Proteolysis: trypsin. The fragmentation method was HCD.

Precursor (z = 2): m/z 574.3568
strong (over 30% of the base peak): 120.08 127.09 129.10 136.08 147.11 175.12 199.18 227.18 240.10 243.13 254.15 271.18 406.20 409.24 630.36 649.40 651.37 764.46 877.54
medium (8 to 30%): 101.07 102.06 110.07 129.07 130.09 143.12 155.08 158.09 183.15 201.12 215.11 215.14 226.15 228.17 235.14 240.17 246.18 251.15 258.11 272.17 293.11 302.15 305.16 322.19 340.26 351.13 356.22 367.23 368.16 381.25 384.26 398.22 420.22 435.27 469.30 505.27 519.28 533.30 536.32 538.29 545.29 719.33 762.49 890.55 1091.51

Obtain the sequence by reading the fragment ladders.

The precursor m/z of 574.3568 at charge 2+ translates to a neutral mass of 1146.699 Da.

With water plus a proton (19.018) as the starting point, the y ladder from the C-terminus reads:
y1 147.11: +128.09 = K
y2 246.18: +99.07 = V
y3 409.24: +163.06 = Y
y4 538.29: +129.05 = E
y5 651.37: +113.08 = L/I
y6 764.46: +113.09 = L/I
y7 877.54: +113.08 = L/I
Spacing between the final y ion and MH+: 270.17 = a gap, left open

For the b series, read from the N-terminus and start from a proton (1.007):
b? 271.18: +270.17 = a gap, left open
b? 384.26: +113.08 = L/I

So far the sequence reads <270.17>LLLEYVK, with masses in place of the unread parts. Read L as L or I.

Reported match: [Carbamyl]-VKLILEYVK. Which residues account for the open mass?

Gap 270.17 -> [Carbamyl]-VK (270.169)
Calculated mass 1146.701 Da; observed 1146.699 Da.

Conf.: 0.99
What each peak is: 129.10 -> y1-H2O+; 651.37 -> y5+; 147.11 -> y1+; 271.18 -> b2+; 254.15 -> b2-NH3+; 409.24 -> y3+; 136.08 -> Imm-Y; 406.20 -> int LEY; 764.46 -> y6+; 877.54 -> y7+; 356.22 -> int ILE; 130.09 -> y1-NH3+; 246.18 -> y2+; 240.17 -> b4-H2O++; 538.29 -> y4+; 469.30 -> int LILE; 228.17 -> y2-H2O+; 505.27 -> int LEYV; 340.26 -> int LIL; 519.28 -> int ILEY; 367.23 -> b3-NH3+; 102.06 -> Imm-E; 384.26 -> b3+